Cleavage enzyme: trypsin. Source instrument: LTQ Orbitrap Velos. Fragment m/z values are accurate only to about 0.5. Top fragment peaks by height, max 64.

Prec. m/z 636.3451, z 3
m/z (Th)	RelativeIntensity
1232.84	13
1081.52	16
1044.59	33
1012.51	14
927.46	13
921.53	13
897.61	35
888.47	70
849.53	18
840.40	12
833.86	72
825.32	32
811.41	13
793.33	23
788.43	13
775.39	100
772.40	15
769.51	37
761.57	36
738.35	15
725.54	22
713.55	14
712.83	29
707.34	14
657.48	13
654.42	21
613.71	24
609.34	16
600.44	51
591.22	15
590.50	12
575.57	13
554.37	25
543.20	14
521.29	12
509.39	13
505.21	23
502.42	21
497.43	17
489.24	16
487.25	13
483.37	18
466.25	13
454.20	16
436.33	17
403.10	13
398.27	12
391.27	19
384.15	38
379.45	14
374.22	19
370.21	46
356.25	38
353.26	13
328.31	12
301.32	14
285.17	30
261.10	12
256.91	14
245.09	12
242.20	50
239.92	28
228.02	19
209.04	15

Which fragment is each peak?
261.10 = y3 +GGK | 654.42 = y7 | 725.54 = y8 +A | 613.71 = y13 2+ | 712.83 = y15 2+ +AQ | 769.51 = y16 2+ +I | 833.86 = y17 2+ +Q | 242.20 = b2 +LQ | 370.21 = b3 +Q | 483.37 = b4 +I | 554.37 = b5 +A | 1081.52 = b10 | 707.34 = y8-H2O | 353.26 = b3-NH3 | 466.25 = b4-NH3

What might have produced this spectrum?
LQQIAQQSIATAHAANGGK
Reliability: 0.99

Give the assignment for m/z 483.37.
m/z 483.37 represents b4, namely the first 4 residues (LQQI), charge 1+.

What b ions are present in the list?
b2, b3, b4, b5 and b10.

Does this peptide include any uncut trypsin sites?
None present.

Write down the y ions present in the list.
y3, y7, y8, y13, y15, y16 and y17.